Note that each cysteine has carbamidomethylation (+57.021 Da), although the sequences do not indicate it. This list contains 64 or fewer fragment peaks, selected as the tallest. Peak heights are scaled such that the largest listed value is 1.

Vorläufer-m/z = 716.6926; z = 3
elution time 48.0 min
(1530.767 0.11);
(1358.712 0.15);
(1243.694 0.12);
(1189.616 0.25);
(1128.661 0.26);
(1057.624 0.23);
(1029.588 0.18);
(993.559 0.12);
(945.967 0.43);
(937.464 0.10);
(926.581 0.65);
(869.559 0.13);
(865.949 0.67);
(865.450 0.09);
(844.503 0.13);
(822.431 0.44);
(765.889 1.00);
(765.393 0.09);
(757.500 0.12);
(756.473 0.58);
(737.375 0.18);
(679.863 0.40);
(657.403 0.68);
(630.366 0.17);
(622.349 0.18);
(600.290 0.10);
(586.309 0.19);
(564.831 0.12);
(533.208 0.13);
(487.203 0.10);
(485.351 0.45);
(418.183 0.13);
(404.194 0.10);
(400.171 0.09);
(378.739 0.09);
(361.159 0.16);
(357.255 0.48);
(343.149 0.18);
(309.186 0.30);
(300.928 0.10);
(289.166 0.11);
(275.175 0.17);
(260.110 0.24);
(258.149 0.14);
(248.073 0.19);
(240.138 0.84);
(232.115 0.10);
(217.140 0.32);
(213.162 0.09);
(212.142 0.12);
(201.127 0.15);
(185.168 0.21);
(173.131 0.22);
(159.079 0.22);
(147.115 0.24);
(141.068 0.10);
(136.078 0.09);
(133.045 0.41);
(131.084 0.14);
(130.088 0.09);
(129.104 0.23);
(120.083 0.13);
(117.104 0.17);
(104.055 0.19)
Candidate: GTVCSLGDN[Deamidated]DAMGLVGDKPLK [almost certain, 99%]
PTMs: deamidation on N9
Molecular formula: C89H150N24O33S2
Calculated mass: 2147.0239 Da
Mass error: +14.9 ppm
Explained intensity: 79%
Bonds covered: 17 of 20
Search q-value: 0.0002
Measured neutral mass: 2147.056 Da
Order not shown by the fragments: G1-T2, G16-D17, P19-L20
Interpreted peaks:
M immonium	104.055
y1-H2O	129.104
y1-NH3	130.088
a2	131.084
C(cam) immonium	133.045
b2-H2O	141.068
y1	147.115
b2	159.079
int TV-CO	173.131
int LV-CO	185.168
int TV	201.127
int LV	213.162
int VC-CO	232.115
b3-H2O	240.138
int CS	248.073
b3	258.149
int VC	260.110
int TVC-H2O	343.149
y3	357.255
int TVC	361.159
y7²⁺	378.739
b4-H2O	400.171
b4	418.183
y4	485.351
b5-H2O	487.203
y11²⁺	564.831
b6-H2O	600.290
y12²⁺	622.349
y6	657.403
y13²⁺	679.863
y14²⁺	737.375
y7	756.473
y15²⁺	765.889
y16²⁺	822.431
y17²⁺	865.949
y8	869.559
y9	926.581
y18²⁺	945.967
y10	1057.624
y11	1128.661
y12	1243.694
y13	1358.712
y15	1530.767

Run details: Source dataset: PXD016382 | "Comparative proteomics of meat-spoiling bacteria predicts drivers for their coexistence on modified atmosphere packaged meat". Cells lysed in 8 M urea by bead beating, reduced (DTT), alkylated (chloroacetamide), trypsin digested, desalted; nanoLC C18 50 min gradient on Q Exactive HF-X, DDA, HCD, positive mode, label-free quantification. Experimental condition: material: bacterial cells; medium: meat simulation medium; time: exponential growth phase. Proteins were cut into peptides with trypsin. Instrument = Q Exactive HF-X; fragmentation = HCD.